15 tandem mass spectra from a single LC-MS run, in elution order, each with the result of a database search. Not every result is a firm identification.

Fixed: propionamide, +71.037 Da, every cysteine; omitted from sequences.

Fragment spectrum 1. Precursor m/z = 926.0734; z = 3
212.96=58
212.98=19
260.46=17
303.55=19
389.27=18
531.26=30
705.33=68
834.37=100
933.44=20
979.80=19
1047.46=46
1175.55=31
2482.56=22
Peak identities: y6 at 531.26, y8 +SS at 705.33, y9 +E at 834.37, y10 +V at 933.44, y12 +QN at 1175.55
Best candidate: QSSYSQQSYNNQGQQNVESSGGQGGR at M+1 [0.55]

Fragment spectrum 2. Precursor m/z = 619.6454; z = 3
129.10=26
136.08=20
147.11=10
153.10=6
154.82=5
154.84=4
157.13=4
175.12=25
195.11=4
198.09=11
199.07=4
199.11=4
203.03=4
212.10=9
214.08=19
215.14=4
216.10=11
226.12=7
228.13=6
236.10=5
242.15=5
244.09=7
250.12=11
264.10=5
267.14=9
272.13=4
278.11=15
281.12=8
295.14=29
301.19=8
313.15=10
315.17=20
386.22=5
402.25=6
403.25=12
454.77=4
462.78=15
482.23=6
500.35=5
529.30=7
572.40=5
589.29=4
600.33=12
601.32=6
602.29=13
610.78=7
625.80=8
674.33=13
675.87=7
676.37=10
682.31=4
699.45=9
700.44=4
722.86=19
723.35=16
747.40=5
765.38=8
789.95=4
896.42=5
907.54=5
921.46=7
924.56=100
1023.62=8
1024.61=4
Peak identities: y1 +K at 147.11, y7 at 765.38, y8 +M at 896.42, y11++ +PEK at 625.80, y12++ +P at 674.33, y13++ +P at 722.86, b2 +NP at 212.10, y1-H2O at 129.10, b3-H2O at 281.12, b6-NH3 at 589.29, Y immonium at 136.08
Best candidate: NPSLPPPEKMPEAYSAK at M+1 [0.90]
Formula: C83H130N20O26S; Bonds covered: 7 of 16; Species: Bos taurus; Residues the ladder does not order: N1-P2, S3-L4, P7-K9, P11-A16

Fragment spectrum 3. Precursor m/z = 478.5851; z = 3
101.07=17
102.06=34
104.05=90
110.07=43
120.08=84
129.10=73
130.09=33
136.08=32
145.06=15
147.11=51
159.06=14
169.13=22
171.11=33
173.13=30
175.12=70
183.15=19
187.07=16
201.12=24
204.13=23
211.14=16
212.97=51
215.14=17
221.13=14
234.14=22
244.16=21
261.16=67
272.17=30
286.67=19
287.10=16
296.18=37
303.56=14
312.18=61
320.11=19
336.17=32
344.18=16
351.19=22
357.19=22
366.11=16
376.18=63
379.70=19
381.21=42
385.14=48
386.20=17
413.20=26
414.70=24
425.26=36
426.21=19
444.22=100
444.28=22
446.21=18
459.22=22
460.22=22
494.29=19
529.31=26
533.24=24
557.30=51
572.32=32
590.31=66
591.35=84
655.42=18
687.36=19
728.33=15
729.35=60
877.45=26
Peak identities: y1 +K at 147.11, y2 +S at 234.14, y3 +F at 381.21, y5 +PL at 591.35, y5++ at 296.18, y8 +N[Deamidated]GN at 877.45, b3 +RAE at 357.19, b4 +S at 444.22, b5 +L at 557.30, b7 +N[Deamidated]G at 729.35, y1-H2O at 129.10, y1-NH3 at 130.09, b4-H2O at 426.21, b8-H2O++ at 413.20, internal N[Deamidated]GN at 287.10, E immonium at 102.06, F immonium at 120.08
Best candidate: RAESLN[Deamidated]GNPLFSK [0.95]
Formula: C62H100N18O21; Precursor mass error: +1.7 ppm; Bonds covered: 8 of 12; Species: Bos taurus; Residues the ladder does not order: R1-E3, N6-G7, P9-L10

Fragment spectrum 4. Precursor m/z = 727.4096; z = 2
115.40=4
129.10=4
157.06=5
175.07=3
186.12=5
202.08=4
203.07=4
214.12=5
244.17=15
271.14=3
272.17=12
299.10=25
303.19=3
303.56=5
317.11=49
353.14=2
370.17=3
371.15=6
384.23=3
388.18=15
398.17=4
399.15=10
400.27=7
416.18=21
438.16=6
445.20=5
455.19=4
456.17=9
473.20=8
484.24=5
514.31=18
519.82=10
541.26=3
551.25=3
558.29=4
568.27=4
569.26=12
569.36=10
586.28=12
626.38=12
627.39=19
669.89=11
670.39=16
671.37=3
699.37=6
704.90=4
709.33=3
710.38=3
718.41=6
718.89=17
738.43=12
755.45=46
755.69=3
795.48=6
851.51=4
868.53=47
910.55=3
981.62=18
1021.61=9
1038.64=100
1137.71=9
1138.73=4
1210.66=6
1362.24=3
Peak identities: y2 +PK at 244.17, y3 +R at 400.27, y4 +N at 514.31, y5 +L at 627.39, y6 +Q at 755.45, y7 +I at 868.53, y8 +L at 981.62, y9 +G at 1038.64, y9++ at 519.82, y10 +V at 1137.71, y10++ at 569.36, y11++ +N at 626.38, y12++ +S at 669.89, b2 +N[Deamidated]S at 203.07, b3 +N at 317.11, b4 +V at 416.18, b5 +G at 473.20, b6 +L at 586.28, b7 +I at 699.37, b11 at 1210.66, y1-H2O at 129.10, y6-NH3 at 738.43, y7-NH3 at 851.51, y9-NH3 at 1021.61, b3-H2O at 299.10, b4-H2O at 398.17, b4-NH3 at 399.15, b5-H2O at 455.19, b5-NH3 at 456.17, b6-H2O at 568.27, b6-NH3 at 569.26, a2 at 175.07, a4 at 388.18, a5 at 445.20, a6 at 558.29, a7 at 671.37, precursor-H2O++ at 718.41, precursor-NH3++ at 718.89, internal NV-CO at 186.12, internal SN at 202.08, internal NV at 214.12, internal NVG at 271.14, internal NVGL at 384.23, y12++ M+1 at 670.39
Best candidate: N[Deamidated]SNVGLIQLNRPK [0.90]; or NSN[Deamidated]VGLIQLNRPK [0.05]
Formula: C62H108N20O20; Precursor mass error: -0.2 ppm; Bonds covered: 11 of 12; Residues the ladder does not order: P12-K13

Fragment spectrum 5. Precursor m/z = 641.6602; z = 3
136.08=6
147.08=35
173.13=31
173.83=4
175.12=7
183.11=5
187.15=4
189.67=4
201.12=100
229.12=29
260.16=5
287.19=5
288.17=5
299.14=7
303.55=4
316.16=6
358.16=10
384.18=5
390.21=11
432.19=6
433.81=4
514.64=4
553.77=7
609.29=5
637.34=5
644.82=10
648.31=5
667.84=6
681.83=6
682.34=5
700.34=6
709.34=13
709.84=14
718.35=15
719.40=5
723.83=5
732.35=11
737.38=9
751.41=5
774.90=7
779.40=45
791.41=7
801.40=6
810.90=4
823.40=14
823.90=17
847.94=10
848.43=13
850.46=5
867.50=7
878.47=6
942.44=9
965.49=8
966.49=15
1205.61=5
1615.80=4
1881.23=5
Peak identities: y3 +HDL at 384.18, y6 +GIQ at 682.34, y7 +P at 779.40, y7++ at 390.21, y8 +V at 878.47, b2 +SI at 201.12, y2-H2O at 229.12, b2-H2O at 183.11, a2 at 173.13, internal PGIQHD at 648.31
Best candidate: SIATAEQNQTVPGIQHDL at M+1 [0.90]
Formula: C81H132N24O30; Bonds covered: 5 of 17; Species: Bos taurus; Residues the ladder does not order: S1-I2, A3-T10, G13-Q15, H16-L18

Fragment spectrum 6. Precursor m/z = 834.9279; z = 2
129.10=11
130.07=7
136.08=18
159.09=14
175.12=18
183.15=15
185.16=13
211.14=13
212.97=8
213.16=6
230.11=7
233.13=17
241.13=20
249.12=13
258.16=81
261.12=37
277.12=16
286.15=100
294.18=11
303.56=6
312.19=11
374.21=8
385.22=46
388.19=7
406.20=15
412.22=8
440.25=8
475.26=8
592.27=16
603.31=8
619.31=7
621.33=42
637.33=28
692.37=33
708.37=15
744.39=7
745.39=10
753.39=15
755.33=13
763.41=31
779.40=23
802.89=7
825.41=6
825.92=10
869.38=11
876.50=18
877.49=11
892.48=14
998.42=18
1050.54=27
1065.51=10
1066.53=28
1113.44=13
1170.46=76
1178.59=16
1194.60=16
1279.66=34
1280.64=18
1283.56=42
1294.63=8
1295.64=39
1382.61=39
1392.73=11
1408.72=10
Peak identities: y1 +R at 175.12, y5 at 637.33, y6 +A at 708.37, y7 +A at 779.40, y8 +L at 892.48, y9 +C at 1066.53, y10 +Q at 1194.60, y11 +T at 1295.64, y12 +I at 1408.72, y13++ +P at 753.39, b2 +YP at 261.12, b3 +I at 374.21, b4 +T at 475.26, b5 +Q at 603.31, y5-H2O at 619.31, y13-H2O++ at 744.39, a2 at 233.13, precursor-H2O++ at 825.92, internal PIT-H2O at 294.18, internal PIT at 312.19, internal PITQ at 440.25, Y immonium at 136.08
Best candidate: YPITQCLAAP[Oxidation]SVYR [0.55]

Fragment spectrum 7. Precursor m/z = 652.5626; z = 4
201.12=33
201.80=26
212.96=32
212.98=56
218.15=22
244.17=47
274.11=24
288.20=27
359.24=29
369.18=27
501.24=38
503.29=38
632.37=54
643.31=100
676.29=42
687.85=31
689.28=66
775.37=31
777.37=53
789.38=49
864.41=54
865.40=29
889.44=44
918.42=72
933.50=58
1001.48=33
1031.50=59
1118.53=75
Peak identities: y2 +AK at 218.15, y7 at 777.37, y8 +S at 864.41, y9 +H at 1001.48, y9++ at 501.24, y12++ +FII at 687.85, b6 at 689.28, y2-NH3 at 201.12, internal EFII at 503.29
Best candidate: TTAHYDPSTQEFIIHSPDFEAAK at M+2 [0.90]
Formula: C117H169N29O39; Bonds covered: 6 of 22; Species: Bos taurus; Residues the ladder does not order: T1-D6, P7-E11, F12-I14, P17-A21, A22-K23

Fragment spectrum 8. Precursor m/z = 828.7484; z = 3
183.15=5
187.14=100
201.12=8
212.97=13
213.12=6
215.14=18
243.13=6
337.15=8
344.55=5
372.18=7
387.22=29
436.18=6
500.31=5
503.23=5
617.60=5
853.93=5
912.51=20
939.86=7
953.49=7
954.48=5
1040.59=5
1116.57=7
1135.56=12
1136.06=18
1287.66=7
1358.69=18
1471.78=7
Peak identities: y3 +PE[Methyl]K at 387.22, y4 +L at 500.31, y11 at 1287.66, y12 +A at 1358.69, y13 +L at 1471.78, y17++ at 953.49, y21++ at 1135.56, b2 +TI at 215.14, a2 at 187.14, internal IS at 201.12, y21++ M+1 at 1136.06
Best candidate: TISGGYAEYALAADHTVYTLPE[Methyl]K [0.40]

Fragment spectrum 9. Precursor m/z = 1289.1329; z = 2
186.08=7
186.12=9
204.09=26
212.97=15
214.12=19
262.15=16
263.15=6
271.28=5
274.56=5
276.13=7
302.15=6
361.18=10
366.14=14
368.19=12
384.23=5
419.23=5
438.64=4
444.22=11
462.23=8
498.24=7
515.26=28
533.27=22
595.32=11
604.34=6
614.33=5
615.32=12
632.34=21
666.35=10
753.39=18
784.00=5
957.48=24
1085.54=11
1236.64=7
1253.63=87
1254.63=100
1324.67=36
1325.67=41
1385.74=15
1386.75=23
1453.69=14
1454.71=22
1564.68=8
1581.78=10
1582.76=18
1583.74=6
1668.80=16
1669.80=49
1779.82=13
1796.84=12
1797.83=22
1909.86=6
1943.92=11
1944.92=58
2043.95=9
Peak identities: y2 +SR at 262.15, y5 +SFV at 595.32, y6 +A at 666.35, y7 +S at 753.39, y9 +GF at 957.48, y10 +Q at 1085.54, y12 +PA at 1253.63, y13 +A at 1324.67, y14 +E at 1453.69, y15 +Q at 1581.78, y16 +S at 1668.80, y17 +Q at 1796.84, y18 +F at 1943.92, b2 +NV at 214.12, b3 +F at 361.18, b4 +T at 462.23, b5 +A at 533.27, b6 +V at 632.34, y17-NH3 at 1779.82, b4-H2O at 444.22, b5-H2O at 515.26, b6-H2O at 614.33, b6-NH3 at 615.32, a2 at 186.12, a6 at 604.34, internal FQ at 276.13, internal APAQ at 368.19, internal VFTA at 419.23, y12 M+1 at 1254.63, y13 M+1 at 1325.67, y16 M+1 at 1669.80, y17 M+1 at 1797.83, y18 M+1 at 1944.92
Best candidate: NVFTAVFQSQEAPAQGFSASFVSR at M+2 [0.70]; or NVFTAVFQ[Deamidated]SQEAPAQGFSASFVSR at M+1 [0.15]; or NVFTAVFQSQ[Deamidated]EAPAQGFSASFVSR at M+1 [0.10]
Species: Bos taurus

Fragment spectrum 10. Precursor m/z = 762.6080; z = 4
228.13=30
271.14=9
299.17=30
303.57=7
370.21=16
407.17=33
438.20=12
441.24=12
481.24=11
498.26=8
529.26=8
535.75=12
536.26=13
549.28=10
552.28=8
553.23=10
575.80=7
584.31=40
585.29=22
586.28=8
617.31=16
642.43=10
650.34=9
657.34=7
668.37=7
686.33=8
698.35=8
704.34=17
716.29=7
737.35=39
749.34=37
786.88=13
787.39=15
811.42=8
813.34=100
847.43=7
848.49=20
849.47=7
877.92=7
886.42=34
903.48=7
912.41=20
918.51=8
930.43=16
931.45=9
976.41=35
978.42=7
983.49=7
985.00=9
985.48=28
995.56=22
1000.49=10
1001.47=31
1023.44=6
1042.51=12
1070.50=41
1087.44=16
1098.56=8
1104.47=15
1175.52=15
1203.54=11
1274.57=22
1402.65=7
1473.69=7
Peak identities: y4 at 438.20, y5 +D at 553.23, y6 +Y at 716.29, y7 +P at 813.34, y7++ at 407.17, y8 +Y at 976.41, y9 +Q at 1104.47, y10 +V at 1203.54, y13++ +QAA at 737.35, y14++ +V at 786.88, y16++ +QA at 886.42, b5 at 617.31, b6 +S at 704.34, b8 +PE at 930.43, b9 +A at 1001.47, b10 +C at 1175.52, b11 +V at 1274.57, b12 +Q at 1402.65, b13 +A at 1473.69, y9-NH3 at 1087.44, y16-NH3++ at 877.92, b6-H2O at 686.33, b8-H2O at 912.41, internal VQ at 228.13, internal QAA at 271.14, internal VQA at 299.17, internal AVQA at 370.21
Best candidate: YPGWLSPEACVQAVQAAVQYPYDM[Oxidation]GSK at M+2 [0.95]
Formula: C137H201N33O42S2; Bonds covered: 16 of 26; Species: Bos taurus; Residues the ladder does not order: Y1-L5, P7-E8, Q15-A17, M24-K27

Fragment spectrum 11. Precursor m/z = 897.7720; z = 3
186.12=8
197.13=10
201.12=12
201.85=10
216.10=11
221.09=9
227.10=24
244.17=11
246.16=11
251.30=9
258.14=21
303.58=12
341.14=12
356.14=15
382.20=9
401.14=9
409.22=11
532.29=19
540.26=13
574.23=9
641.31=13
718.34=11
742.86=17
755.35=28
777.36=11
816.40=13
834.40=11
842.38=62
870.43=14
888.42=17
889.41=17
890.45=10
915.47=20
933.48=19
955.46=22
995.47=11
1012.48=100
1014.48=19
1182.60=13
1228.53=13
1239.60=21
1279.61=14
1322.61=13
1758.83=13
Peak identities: y2 +AR at 246.16, y3 +Y at 409.22, y4 +M at 540.26, y5 +T at 641.31, y6 +N at 755.35, y7 +S at 842.38, y8 +L at 955.46, y9 +G at 1012.48, y11 +GL at 1182.60, y12 +G at 1239.60, b2 +SL at 201.12, b3 +G at 258.14, b8 at 834.40, b9 +V at 933.48, y9-NH3 at 995.47, b8-H2O at 816.40, b9-H2O at 915.47, internal VP at 197.13, internal NT at 216.10, internal PE at 227.10, internal PEE at 356.14
Best candidate: SLGLFGMQVPEEYGGLGLSNTMYAR at M+1 [0.99]
Formula: C119H184N30O37S2; Bonds covered: 14 of 24; Species: Bos taurus; Residues the ladder does not order: S1-L2, L4-Q8, P10-Y13, G15-L16, A24-R25

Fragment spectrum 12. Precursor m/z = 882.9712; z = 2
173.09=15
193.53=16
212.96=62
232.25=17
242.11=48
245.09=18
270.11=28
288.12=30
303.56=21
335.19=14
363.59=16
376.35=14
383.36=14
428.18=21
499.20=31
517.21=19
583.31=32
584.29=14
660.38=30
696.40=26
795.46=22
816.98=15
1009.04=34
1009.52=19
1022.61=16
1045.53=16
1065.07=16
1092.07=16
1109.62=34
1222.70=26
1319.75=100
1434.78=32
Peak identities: y3 +STK at 335.19, y5 +TF at 583.31, y6 +L at 696.40, y7 +V at 795.46, y9 +NL at 1022.61, y10 +S at 1109.62, y11 +L at 1222.70, y12 +P at 1319.75, y12++ at 660.38, y13 +D at 1434.78, b3-H2O at 242.11, b5-H2O at 428.18, internal TA at 173.09, internal TAD-H2O at 270.11, internal TAD at 288.12
Best candidate: ASTADPLSNLVLTFSTK [0.99]
Formula: C78H129N19O27; Precursor mass error: -1.5 ppm; Bonds covered: 9 of 16; Species: Bos taurus; Residues the ladder does not order: A1-A4, N9-L10, T13-F14, S15-K17

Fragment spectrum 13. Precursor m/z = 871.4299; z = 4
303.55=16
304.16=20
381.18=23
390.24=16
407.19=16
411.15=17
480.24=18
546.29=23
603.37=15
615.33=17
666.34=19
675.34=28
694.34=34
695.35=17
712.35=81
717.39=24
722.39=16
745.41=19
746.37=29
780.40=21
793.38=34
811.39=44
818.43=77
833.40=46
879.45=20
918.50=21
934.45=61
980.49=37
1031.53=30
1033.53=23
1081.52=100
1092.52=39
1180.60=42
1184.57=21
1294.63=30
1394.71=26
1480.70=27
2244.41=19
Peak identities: y2 +ER at 304.16, y4 +EL at 546.29, y5 +E at 675.34, y6 +A at 746.37, y7 +S at 833.40, y8 +T at 934.45, y9 +F at 1081.52, y10 +V at 1180.60, y11 +N at 1294.63, y18++ at 980.49, b7 at 712.35, b11 at 1092.52, b7-H2O at 694.34, internal PGPE at 381.18, internal FTSA at 407.19
Best candidate: LGPDDTLPGPELSTEPDGPLSVNVFTSAEELER at M+1 [0.90]
Formula: C151H237N37O57; Bonds covered: 12 of 32; Species: Bos taurus; Residues the ladder does not order: L1-L7, P8-E11, L12-E15, P16-V22, E30-L31, E32-R33

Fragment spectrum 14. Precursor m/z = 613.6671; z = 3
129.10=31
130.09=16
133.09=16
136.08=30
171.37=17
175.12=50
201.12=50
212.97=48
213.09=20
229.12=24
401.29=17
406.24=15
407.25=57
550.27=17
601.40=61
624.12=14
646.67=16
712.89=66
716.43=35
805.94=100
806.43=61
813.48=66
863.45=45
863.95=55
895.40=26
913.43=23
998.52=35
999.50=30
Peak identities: y1 +R at 175.12, y3 +LI at 401.29, y5 +SL at 601.40, y6 +D at 716.43, y7 +P at 813.48, y7++ at 407.25, y12++ at 712.89, y14++ +SV at 805.94, y15++ +D at 863.45, b2 +LD at 229.12, b8 at 913.43, a2 at 201.12, internal PD at 213.09, y15++ M+1 at 863.95
Best candidate: LDSVIEFSIPDSLLIR with a sodium ion in place of a proton (+21.982 Da) (unlocalised) [0.90]
Species: Bos taurus

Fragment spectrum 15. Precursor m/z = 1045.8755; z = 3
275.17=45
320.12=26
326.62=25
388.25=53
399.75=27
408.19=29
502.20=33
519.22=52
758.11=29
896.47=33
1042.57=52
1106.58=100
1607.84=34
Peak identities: y3 +AGK at 275.17, y4 +L at 388.25, y11 at 1106.58, y16 at 1607.84, b3 +GFD at 320.12, b5 +QA at 519.22, b5-NH3 at 502.20
Best candidate: GFDQAPVVDESGVILGMVTLGNM[Oxidation]LSSLLAGK at M+1 [0.60]

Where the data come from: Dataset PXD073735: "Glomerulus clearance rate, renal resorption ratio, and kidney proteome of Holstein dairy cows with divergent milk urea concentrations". The specimen is from Bos taurus. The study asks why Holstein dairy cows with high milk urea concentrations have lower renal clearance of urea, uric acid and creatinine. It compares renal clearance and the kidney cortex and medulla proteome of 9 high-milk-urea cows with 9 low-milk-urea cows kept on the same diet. Conditions of this sample: strain: German Holstein; material: kidney cortex and medulla; medium: total mixed ration, 15% crude protein. Proteins were subjected to digestion with trypsin. Instrument: Q Exactive HF.